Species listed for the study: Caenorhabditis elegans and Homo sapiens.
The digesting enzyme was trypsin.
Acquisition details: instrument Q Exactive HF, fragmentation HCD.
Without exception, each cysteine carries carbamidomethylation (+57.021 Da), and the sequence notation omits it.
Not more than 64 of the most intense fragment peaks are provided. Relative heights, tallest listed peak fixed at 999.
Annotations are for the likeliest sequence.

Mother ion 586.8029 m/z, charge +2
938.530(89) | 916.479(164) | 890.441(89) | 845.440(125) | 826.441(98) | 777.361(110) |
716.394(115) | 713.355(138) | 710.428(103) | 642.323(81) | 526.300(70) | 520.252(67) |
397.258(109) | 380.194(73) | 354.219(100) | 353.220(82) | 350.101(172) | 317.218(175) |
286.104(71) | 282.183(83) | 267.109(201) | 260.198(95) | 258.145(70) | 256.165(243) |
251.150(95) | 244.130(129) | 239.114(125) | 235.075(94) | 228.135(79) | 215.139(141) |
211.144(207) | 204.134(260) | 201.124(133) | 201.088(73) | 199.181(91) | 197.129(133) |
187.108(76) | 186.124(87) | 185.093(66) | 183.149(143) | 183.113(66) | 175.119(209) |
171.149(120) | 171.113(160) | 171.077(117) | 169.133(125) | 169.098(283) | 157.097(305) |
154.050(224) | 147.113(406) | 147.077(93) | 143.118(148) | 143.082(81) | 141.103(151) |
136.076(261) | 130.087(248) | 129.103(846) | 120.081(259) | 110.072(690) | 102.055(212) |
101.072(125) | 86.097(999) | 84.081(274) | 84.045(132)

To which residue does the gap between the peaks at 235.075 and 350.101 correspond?
With a residue mass of 115.027, aspartate (D) matches the gap of 115.026.

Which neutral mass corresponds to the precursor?
Mass (neutral) 1171.591 Da, computed as (m/z − 1.00728) × 2.

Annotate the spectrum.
{"y1 +K": 147.113, "y2 +L": 260.198, "y3 +H": 397.258, "y4 +E": 526.300, "y6 +AI": 710.428, "y8 +DL": 938.530, "b2 +SM[Oxidation]": 235.075, "b3 +D": 350.101, "y1-H2O": 129.103, "y1-NH3": 130.087, "b2-CH4SO": 171.077, "b3-CH4SO": 286.104, "internal IEH": 380.194, "Imm-E-H2O": 84.045, "Imm-K-NH3": 84.081, "Imm-L/I": 86.097, "Imm-E": 102.055, "Imm-H": 110.072}

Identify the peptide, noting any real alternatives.
SM[Oxidation]DLAIEHLK (0.99)
Probable co-eluting peptide: GVVAEGNEVLGK (2+), giving b2 157.097, y2 204.134, b3 256.165, y3 317.218, y7 716.394, y8 845.440, y9 916.479